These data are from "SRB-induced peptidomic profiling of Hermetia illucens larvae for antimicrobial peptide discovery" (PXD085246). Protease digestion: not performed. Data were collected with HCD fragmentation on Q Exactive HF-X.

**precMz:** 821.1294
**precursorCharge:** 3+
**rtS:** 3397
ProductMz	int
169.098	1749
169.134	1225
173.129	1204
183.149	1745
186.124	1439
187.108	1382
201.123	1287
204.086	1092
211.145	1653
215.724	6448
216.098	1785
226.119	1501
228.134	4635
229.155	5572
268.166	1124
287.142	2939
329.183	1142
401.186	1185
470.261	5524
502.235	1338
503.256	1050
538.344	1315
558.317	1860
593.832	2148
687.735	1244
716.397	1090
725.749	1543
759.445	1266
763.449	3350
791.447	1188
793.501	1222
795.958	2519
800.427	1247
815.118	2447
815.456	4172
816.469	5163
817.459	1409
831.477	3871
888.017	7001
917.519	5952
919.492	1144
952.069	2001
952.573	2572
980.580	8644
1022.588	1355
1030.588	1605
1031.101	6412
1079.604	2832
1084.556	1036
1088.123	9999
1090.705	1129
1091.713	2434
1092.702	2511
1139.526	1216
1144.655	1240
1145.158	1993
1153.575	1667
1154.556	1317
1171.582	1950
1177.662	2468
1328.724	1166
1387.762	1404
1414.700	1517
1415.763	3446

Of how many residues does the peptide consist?
Residues: 24.

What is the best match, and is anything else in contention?
(+42.01)-MINTGKLAGRTVFITGASRGIGKA [secure, 99%]

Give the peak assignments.
186.124  internal-GK
201.123  y2-NH3
216.098  internal-NT
228.134  internal-IN
287.142  b2
329.183  internal-INT
401.186  b3
502.235  b4
687.735  y21³⁺
716.397  b13²⁺
725.749  y22³⁺
759.445  y8
763.449  y23³⁺
795.958  y16²⁺
800.427  b7
815.118  precursor-H2O³⁺
815.456  precursor-NH3³⁺
816.469  y9
831.477  y17²⁺
888.017  y18²⁺
917.519  y10
952.069  y19²⁺
952.573  y19²⁺ iso1
980.580  y20²⁺
1022.588  y21-NH3²⁺
1030.588  y11
1031.101  y21²⁺
1079.604  y22-NH3²⁺
1088.123  y22²⁺
1144.655  y23²⁺
1145.158  y23²⁺ iso1
1177.662  y12